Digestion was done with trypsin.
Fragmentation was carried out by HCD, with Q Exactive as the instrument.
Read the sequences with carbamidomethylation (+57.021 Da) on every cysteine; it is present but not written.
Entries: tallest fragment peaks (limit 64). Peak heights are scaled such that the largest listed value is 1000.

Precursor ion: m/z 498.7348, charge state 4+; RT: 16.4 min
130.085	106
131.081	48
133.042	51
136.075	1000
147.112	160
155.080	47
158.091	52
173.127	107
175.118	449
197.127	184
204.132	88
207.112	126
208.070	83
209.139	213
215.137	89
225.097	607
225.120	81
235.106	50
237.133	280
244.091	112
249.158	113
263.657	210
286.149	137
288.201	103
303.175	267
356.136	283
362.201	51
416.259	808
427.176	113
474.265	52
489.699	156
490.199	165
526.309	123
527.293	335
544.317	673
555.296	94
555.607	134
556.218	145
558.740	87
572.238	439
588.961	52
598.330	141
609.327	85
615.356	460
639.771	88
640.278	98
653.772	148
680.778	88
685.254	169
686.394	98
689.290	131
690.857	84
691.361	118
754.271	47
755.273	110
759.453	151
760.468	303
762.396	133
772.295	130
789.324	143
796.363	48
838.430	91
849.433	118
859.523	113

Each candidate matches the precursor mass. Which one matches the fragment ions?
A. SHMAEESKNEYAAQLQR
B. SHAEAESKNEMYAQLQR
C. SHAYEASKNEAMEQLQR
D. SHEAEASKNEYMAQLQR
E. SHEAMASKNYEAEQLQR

The answer is A, SHMAEESKNEYAAQLQR. Ion matches (b and y): 15 for A, 7 for B, 5 for C, 7 for D and 6 for E.

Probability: 0.99
Identified fragments: 136.075 immonium Y; 158.091 y1-NH3; 175.118 y1; 207.112 int. YA-CO; 225.097 b2; 235.106 int. YA; 244.091 int. NE; 286.149 y2-NH3; 303.175 y2; 356.136 b3; 416.259 y3; 427.176 b4; 526.309 y4-H2O; 527.293 y4-NH3; 544.317 y4; 556.218 b5; 572.238 b10²⁺; 598.330 y5-NH3; 615.356 y5; 653.772 b11²⁺; 680.778 b12-NH3²⁺; 685.254 b6; 686.394 y6; 689.290 b12²⁺; 754.271 b7-H2O; 772.295 b7